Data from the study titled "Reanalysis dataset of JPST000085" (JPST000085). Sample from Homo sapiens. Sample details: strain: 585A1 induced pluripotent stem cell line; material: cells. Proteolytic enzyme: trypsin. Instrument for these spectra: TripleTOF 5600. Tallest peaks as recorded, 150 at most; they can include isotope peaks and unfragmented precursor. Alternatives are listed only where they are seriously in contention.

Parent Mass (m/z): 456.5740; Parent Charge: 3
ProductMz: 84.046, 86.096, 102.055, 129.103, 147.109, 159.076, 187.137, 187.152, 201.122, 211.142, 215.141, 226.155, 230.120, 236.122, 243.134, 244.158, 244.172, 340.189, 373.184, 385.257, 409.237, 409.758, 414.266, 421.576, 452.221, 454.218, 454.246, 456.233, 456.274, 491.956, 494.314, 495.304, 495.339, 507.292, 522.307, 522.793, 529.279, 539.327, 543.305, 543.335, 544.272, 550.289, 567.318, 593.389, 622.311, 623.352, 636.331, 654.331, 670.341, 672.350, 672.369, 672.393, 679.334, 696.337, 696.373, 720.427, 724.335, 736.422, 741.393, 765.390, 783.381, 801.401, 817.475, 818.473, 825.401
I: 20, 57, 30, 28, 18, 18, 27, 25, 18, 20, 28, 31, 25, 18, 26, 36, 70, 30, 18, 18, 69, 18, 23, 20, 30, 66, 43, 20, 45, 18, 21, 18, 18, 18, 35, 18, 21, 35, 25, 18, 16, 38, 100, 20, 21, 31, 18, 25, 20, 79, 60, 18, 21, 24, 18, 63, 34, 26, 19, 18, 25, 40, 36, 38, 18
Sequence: PLENLEEEGLPK (very strong)
Molecular formula: C60H98N14O22; Precursor mass error: +1.6 ppm; Matched intensity: 30%; Cleavages seen: 6 of 11; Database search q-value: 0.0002; Taxon: Homo sapiens
Annotation: imm. L/I 86.096, imm. E 102.055, y1-H2O 129.103, b2 211.142, y2-H2O 226.155, b3 340.189, y4 414.266, y5 543.305, b5-NH3 550.289, b5 567.318, y6-H2O 654.331, y6 672.350, b6-NH3 679.334, y7-H2O 783.381, y7 801.401, b7 825.401